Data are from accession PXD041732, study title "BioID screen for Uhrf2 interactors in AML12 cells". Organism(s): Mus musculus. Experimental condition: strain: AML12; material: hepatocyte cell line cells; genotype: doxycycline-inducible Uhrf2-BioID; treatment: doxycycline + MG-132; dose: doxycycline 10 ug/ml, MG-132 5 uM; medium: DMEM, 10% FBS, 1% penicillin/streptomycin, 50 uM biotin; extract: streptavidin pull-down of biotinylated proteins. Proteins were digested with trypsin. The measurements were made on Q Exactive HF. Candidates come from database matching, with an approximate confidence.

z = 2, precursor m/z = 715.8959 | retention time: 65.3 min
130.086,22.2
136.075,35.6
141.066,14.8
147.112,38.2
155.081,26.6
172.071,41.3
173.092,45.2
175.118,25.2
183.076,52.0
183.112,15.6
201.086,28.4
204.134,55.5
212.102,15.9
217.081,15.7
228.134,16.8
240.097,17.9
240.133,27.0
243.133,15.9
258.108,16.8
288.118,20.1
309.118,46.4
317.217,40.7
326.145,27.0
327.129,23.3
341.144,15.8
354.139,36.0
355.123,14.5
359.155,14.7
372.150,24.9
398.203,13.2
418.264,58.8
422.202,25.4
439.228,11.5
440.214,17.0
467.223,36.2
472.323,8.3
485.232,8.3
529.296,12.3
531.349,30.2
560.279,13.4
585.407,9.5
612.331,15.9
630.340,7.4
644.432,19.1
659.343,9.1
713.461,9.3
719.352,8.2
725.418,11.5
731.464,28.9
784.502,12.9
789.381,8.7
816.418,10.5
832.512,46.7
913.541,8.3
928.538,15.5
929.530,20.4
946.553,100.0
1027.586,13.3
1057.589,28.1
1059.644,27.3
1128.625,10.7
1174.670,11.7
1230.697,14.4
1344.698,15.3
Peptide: EAGNINTSLLTLGK, probability 0.99
Modified residues: none | Chemical formula: C61H107N17O22 | Calculated mass: 1429.7777 Da | Intensity explained: 58% | Bond coverage: 12 of 13 | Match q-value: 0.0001 | Taxon: Mus musculus
Identified fragments:
  130.086 y1-NH3
  147.112 y1
  172.071 internal GN
  173.092 a2
  183.076 b2-H2O
  201.086 b2
  204.134 y2
  228.134 internal NI
  240.097 b3-H2O
  258.108 b3
  317.217 y3
  354.139 b4-H2O
  355.123 b4-NH3
  372.150 b4
  418.264 y4
  467.223 b5-H2O
  485.232 b5
  531.349 y5
  644.432 y6
  731.464 y7
  832.512 y8
  928.538 y9-H2O
  929.530 y9-NH3
  946.553 y9
  1059.644 y10
  1230.697 y12